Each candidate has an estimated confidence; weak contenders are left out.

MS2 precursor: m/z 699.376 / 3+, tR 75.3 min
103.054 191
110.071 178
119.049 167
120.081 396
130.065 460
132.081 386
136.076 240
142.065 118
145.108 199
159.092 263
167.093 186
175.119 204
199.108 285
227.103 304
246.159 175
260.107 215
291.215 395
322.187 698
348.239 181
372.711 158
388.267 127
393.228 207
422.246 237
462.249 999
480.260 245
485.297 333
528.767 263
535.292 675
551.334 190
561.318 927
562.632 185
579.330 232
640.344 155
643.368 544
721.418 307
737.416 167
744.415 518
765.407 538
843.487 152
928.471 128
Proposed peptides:
#1 (itraq4)-TFSVWYVPEVTGTH(cam)K(itraq4) (0.90)
Monoisotopic mass: 2095.0982 Da; Matched intensity: 75%; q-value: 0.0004; Protein match: Filamin-A (FLNA, P21333); Position in protein: 341-355; Protein's organism: Homo sapiens; Neutral mass: 2095.106 Da
Assignments: {"b3-H2O": 462.249, "b4-H2O": 561.318, "y4 2+": 322.187, "y8 2+": 535.292, "y4": 643.368, "b5": 765.407, "y5": 744.415, "imm. F": 120.081, "y1": 291.215, "y2": 485.297, "internal PE": 227.103, "internal PE-CO": 199.108, "imm. W": 159.092, "b3": 480.260, "imm. Y": 136.076, "y6 2+": 422.246, "b4": 579.330, "b2": 393.228, "whole tag": 145.108, "a4": 551.334, "imm. H": 110.071, "b1": 246.159, "a5": 737.416, "y5 2+": 372.711, "y6": 843.487, "b6": 928.471}

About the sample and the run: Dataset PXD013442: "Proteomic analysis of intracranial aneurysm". The sample was taken from Homo sapiens. Experimental condition: material: brain vessel tissue; groups in itraq mix: control and three intracranial aneurysm subgroups (pooled). Protein cleavage by trypsin. MS instrument: LTQ Orbitrap | fragmentation: HCD.